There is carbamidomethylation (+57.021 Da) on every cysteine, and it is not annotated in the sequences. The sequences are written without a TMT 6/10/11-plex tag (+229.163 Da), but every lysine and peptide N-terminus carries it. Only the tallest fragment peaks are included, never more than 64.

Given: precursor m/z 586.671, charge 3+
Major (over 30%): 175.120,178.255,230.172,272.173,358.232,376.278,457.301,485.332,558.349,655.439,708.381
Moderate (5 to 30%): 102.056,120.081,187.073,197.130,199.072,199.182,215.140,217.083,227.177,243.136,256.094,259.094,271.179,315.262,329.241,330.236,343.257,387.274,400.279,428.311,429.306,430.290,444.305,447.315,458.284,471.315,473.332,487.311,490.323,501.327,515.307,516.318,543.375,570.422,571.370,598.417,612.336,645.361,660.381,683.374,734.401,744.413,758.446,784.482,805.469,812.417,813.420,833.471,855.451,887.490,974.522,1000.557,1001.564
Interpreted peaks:
* 175.120 = y1 +R
* 387.274 = y3 +VL
* 516.318 = y4 +E
* 645.361 = y5 +E
* 758.446 = y6 +L
* 887.490 = y7 +E
* 974.522 = y8 +S
* 329.241 = b1 +V
* 428.311 = b2 +V
* 485.332 = b3 +G
* 598.417 = b4 +L
* 655.439 = b5 +G
* 784.482 = b6 +E
* 1000.557 = b8 +SE
* 271.179 = y2-NH3
* 570.422 = a4
* 102.056 = imm. E
* 230.172 = intact tag
* 1001.564 = b8 13C
Candidate sequences:
- VVGLGESELEEVLR - firm, 99%
Monoisotopic mass: 1756.9774 Da
Share of listed intensity explained: 34%
Cleavages seen: 12 of 13
Organism: Desulfitobacterium hafniense
Residues the ladder does not order: V12-L13

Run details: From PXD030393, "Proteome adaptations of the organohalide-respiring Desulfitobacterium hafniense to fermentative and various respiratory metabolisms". Sample origin: Desulfitobacterium hafniense DCB-2. The sample: strain: DCB-2; material: cells; extract: OFF-Gel peptide fraction; fraction: 01. Protease for the digest: trypsin. Acquired on Orbitrap Fusion Lumos with HCD.